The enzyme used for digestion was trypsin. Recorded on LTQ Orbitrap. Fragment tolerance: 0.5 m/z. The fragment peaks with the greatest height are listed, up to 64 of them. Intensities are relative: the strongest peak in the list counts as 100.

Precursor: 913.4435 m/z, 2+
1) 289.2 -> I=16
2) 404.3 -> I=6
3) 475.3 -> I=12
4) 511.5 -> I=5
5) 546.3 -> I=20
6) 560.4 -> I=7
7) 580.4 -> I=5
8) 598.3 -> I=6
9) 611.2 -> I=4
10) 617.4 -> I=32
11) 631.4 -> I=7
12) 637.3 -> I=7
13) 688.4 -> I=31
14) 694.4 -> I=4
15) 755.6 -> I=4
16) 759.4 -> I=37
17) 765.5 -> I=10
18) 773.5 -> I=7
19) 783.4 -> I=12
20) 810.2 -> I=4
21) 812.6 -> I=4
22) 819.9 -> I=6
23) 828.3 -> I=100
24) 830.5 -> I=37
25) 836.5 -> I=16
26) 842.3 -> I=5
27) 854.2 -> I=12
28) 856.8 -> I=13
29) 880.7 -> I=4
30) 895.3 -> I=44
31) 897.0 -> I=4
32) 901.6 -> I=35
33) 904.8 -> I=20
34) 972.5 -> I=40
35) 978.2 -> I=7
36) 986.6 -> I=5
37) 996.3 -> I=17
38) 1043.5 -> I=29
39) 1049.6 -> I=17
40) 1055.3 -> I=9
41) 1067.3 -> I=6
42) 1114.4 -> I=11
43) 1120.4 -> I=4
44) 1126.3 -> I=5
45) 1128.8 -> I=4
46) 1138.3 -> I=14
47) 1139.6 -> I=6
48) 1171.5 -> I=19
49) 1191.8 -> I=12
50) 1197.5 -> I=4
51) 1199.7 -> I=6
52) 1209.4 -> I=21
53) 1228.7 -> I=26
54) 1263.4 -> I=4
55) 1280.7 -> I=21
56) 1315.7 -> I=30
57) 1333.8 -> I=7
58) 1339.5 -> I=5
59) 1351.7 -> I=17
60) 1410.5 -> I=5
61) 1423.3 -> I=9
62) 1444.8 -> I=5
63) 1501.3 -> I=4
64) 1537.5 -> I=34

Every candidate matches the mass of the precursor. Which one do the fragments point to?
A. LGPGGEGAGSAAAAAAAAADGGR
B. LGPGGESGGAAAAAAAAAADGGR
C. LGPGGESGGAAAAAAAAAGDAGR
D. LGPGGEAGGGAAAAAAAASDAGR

The answer is B, LGPGGESGGAAAAAAAAAADGGR. b and y ions that find a matching peak: 26 for A, 30 for B, 27 for C and 7 for D.

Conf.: 99%
Ion assignments:
  289.2 y3
  404.3 y4
  475.3 y5
  511.5 b6
  546.3 y6
  580.4 b7-H2O
  598.3 b7
  617.4 y7
  637.3 b8-H2O
  688.4 y8
  694.4 b9-H2O
  759.4 y9
  783.4 b10
  812.6 y10-H2O
  828.3 y21²⁺
  830.5 y10
  836.5 b11-H2O
  901.6 y11
  972.5 y12
  1043.5 y13
  1049.6 b14-H2O
  1114.4 y14
  1171.5 y15
  1228.7 y16
  1280.7 b17
  1315.7 y17
  1351.7 b18
  1444.8 y18